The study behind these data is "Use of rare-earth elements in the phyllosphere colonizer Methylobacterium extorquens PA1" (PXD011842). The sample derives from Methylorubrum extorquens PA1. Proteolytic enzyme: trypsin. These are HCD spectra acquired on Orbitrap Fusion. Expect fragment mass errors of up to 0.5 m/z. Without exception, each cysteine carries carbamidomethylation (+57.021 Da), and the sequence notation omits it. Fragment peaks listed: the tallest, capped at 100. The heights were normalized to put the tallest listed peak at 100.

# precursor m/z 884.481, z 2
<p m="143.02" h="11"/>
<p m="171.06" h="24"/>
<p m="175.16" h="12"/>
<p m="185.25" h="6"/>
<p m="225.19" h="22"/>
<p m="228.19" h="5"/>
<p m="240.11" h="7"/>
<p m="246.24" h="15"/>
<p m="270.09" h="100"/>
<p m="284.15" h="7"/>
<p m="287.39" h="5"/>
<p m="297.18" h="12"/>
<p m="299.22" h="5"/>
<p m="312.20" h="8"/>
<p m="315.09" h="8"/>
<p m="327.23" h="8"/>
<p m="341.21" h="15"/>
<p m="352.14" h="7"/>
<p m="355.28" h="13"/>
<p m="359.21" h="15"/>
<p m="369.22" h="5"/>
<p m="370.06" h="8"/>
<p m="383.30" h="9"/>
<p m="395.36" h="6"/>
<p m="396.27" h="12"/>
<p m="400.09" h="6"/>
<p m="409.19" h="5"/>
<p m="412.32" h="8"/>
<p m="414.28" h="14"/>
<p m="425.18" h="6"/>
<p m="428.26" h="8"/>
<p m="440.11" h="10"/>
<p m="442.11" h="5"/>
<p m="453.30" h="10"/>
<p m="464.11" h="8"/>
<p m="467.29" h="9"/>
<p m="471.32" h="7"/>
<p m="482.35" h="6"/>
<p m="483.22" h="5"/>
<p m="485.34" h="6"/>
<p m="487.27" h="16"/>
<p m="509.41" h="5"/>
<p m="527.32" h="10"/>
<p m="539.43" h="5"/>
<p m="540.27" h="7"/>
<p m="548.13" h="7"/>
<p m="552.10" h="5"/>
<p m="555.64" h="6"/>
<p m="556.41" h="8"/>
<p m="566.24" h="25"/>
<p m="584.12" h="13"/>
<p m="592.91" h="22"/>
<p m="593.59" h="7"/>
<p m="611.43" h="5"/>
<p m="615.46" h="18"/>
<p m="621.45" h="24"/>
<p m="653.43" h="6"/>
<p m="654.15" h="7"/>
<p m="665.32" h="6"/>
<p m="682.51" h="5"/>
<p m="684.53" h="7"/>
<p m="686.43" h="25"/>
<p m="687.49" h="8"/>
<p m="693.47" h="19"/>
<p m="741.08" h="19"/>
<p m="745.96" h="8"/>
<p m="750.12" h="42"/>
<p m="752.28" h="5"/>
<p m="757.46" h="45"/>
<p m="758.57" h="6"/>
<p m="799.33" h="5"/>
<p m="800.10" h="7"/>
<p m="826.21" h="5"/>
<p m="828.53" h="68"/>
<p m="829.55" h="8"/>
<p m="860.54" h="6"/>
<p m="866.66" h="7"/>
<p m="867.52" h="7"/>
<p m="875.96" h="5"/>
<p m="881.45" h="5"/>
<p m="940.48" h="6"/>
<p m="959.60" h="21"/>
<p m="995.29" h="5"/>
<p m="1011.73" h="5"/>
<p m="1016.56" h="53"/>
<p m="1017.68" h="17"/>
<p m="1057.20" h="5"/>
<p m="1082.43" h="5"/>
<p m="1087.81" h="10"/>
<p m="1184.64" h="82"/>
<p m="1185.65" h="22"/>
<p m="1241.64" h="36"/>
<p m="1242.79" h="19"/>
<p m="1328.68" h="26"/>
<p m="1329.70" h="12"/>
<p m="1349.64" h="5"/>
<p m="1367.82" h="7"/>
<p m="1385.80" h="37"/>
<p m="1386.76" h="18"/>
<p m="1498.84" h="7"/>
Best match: VAVIGSGPAGMAAAQQLAR (99%)
PTMs: none
Share of listed intensity explained: 70%
Bond coverage: 16 of 18
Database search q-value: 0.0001
Precursor neutral mass: 1766.947 Da
Peak assignments:
a2 143.02
b2 171.06
y1 175.16
y2-H2O 228.19
y2 246.24
b3 270.09
y3-H2O 341.21
a4 355.28
y3 359.21
b4 383.30
a5 412.32
y4 487.27
b6-H2O 509.41
b6 527.32
a7 556.41
b7-H2O 566.24
y12++ 592.91
y5 615.46
y13++ 621.45
a8 653.43
y6 686.43
y6 isotope 687.49
y15++ 693.47
y16-H2O++ 741.08
y16++ 750.12
y7 757.46
y7 isotope 758.57
y8 828.53
y8 isotope 829.55
b11 940.48
y9 959.60
y10 1016.56
y10 isotope 1017.68
y12 1184.64
y12 isotope 1185.65
y13 1241.64
y13 isotope 1242.79
y14 1328.68
y14 isotope 1329.70
y15 1385.80
y15 isotope 1386.76
y16 1498.84